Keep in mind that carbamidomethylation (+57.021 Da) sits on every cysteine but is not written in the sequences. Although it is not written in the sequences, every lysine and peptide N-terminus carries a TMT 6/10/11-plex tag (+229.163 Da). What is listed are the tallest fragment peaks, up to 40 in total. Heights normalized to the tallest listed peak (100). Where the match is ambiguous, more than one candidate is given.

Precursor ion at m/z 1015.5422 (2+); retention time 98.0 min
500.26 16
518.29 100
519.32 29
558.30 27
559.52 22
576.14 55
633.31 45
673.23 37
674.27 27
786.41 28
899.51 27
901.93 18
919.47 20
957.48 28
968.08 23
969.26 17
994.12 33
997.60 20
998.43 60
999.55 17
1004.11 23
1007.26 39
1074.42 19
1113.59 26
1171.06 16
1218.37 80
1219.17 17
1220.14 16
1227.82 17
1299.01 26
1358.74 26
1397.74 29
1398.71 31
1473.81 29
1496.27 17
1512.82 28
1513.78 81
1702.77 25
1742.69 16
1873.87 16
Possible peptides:
* VNDDIIVNWVN(+0.98)ETLR (0.98)
PTMs: deamidation on N11 | Chemical formula: C87[13C]4H145N22[15N]O29 | Calculated monoisotopic mass: 2029.0683 Da | Cleavages seen: 7 of 14 | From protein: Plastin-2 (LCP1, P13796) | Residues: 516-530
Explained peaks: {"y4": 518.29, "b7": 998.43, "y5": 633.31, "b4": 673.23, "b10 M+1": 1398.71, "b10": 1397.74, "y4 M+1": 519.32, "b11": 1512.82, "b5": 786.41, "b3": 558.30, "b6": 899.51, "y9-H2O": 1113.59, "b7 M+1": 999.55, "y4-H2O": 500.26}

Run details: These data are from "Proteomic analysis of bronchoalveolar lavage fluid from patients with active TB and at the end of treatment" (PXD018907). The sample is from Homo sapiens. Recorded for this sample: material: bronchoalveolar lavage fluid supernatant; mixed groups: active TB pretreatment and end of treatment in one TMT set; extract: albumin and IgG depleted, C18 StageTip fractionated peptides; fraction: fraction 4. Protease used: trypsin. These are CID spectra acquired on Orbitrap Fusion Lumos. Fragment masses are of low resolution, good to about 0.5 m/z.